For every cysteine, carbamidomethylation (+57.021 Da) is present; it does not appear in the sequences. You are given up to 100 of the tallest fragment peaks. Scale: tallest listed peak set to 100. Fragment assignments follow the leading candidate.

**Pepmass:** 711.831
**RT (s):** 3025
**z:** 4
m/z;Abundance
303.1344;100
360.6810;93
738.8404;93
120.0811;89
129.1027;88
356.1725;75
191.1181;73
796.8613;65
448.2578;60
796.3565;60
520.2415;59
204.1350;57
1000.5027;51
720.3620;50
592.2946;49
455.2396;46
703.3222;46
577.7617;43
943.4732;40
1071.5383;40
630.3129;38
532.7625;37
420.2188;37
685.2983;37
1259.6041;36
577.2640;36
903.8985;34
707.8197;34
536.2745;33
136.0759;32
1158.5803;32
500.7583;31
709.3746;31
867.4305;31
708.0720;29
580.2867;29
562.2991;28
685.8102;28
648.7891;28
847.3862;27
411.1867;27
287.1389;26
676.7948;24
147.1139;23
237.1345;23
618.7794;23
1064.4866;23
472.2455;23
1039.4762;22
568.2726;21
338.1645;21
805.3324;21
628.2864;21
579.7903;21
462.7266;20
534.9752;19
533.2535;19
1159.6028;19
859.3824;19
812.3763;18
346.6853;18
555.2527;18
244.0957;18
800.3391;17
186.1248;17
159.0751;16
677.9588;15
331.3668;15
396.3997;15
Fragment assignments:
ion	m/z
y1 +K	147.1139
y2 +G	204.1350
y4 +PF	448.2578
y5 +N	562.2991
y6 +F	709.3746
y8 +PH	943.4732
y8^2+	472.2455
y9 +G	1000.5027
y9^2+	500.7583
y10 +A	1071.5383
y10^2+	536.2745
y11 +S	1158.5803
y11^2+	579.7903
y12 +T	1259.6041
y12^2+	630.3129
y14^2+ +GC	738.8404
b3 +AFH	356.1725
b4 +V	455.2396
b5 +H	592.2946
b6 +Q	720.3620
b6^2+	360.6810
b7 +F	867.4305
b8^2+ +G	462.7266
b9 +D	1039.4762
b9^2+	520.2415
b10^2+ +N	577.2640
y1-H2O	129.1027
y2-H2O	186.1248
b3-H2O	338.1645
b6-NH3	703.3222
b11-H2O^2+	618.7794
a2	191.1181
internal-SA	159.0751
internal-HV	237.1345
Imm-F	120.0811
b10^2+ M+1	577.7617
y11^2+ M+1	580.2867
Best match: AFHVHQFGDNTNGCTSAGPHFNPFGK (highly likely)
Modifications: only the fixed ones
Calculated monoisotopic mass: 2843.2623 Da
Explained intensity: 63%
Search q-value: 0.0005
Taxon: Aspergillus oryzae
Observed mass: 2843.295 Da

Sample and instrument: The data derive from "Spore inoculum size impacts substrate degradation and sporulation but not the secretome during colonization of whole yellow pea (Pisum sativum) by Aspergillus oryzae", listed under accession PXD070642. The study's record names Lathyrus oleraceus and Aspergillus oryzae RIB40. Sample conditions: material: aqueous extract of colonized pea; time: 7 days; medium: whole yellow pea (solid-state fermentation). The sample was digested using trypsin. Data acquired on Orbitrap Exploris 480.